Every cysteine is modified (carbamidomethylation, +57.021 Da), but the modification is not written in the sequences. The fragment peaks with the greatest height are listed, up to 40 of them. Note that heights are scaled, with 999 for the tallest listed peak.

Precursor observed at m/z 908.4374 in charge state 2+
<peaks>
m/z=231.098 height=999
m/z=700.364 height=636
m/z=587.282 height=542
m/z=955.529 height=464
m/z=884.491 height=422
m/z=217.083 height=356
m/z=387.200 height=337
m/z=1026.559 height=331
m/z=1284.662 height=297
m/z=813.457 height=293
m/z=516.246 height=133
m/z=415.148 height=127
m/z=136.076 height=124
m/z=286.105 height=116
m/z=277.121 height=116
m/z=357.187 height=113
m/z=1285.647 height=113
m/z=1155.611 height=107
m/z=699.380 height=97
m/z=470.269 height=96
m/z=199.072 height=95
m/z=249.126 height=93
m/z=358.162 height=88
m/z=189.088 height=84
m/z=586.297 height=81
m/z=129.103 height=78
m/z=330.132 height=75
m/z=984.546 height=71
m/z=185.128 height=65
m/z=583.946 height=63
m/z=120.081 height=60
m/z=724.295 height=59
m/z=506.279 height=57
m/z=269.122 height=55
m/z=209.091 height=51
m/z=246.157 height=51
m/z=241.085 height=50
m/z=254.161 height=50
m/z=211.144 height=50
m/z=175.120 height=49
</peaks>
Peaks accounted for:
- y2 +PD, 231.098
- y3 +R, 387.200
- y4 +Q[+0.9840], 516.246
- y5 +A, 587.282
- y6 +I, 700.364
- y7 +I, 813.457
- y8 +A, 884.491
- y9 +A, 955.529
- y10 +A, 1026.559
- y11 +E, 1155.611
- y12 +E, 1284.662
- b2 +SE, 217.083
- b2-H2O, 199.072
- b3-H2O, 286.105
- b4-H2O, 415.148
- a2, 189.088
- AI internal, 185.128
- EEA internal, 330.132
- EVE internal, 358.162
Sequence: SESEVEEAAAIIAQ[+0.9840]RPD (firm, 99%)
Modified residues: deamidation on Q14
Chemical formula: C75H122N20O32
Monoisotopic mass: 1814.8534 Da
Share of listed intensity explained: 78%
Bonds covered: 12 of 16
Protein's organism: Homo sapiens
Measured neutral mass: 1814.860 Da
Order taken from the database: S1-E2, S3-V5, P16-D17

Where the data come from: Sample source (organism): Homo sapiens. Frag. method: HCD.